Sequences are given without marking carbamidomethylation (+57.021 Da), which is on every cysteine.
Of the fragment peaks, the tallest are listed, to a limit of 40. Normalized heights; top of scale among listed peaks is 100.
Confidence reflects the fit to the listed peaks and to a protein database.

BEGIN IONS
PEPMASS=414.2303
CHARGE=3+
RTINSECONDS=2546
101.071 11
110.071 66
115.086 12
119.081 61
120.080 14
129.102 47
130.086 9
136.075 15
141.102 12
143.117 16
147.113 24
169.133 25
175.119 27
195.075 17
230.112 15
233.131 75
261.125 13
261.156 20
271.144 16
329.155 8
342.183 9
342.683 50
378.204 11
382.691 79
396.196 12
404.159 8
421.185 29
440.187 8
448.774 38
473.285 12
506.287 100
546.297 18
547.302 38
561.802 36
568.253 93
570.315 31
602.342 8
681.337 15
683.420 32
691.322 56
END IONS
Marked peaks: y1 175.119 | y4 473.285 | y6 683.420 | y8++ 448.774 | y9++ 506.287 | y10++ 570.315 | b2 230.112 | y10-NH3++ 561.802 | internal DGR 329.155 | imm(Q) 101.071
Best candidate: TQDGRPIANLR
Reliability: 65%
Could also be: TQDGRPIANIR (30%)
I/L variants: identical fragment masses.
Measured neutral mass: 1239.669 Da

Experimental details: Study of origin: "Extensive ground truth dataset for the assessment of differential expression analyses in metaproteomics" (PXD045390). Digestion: trypsin. Tandem mass spectra were obtained on Orbitrap Exploris 480 by means of HCD fragmentation.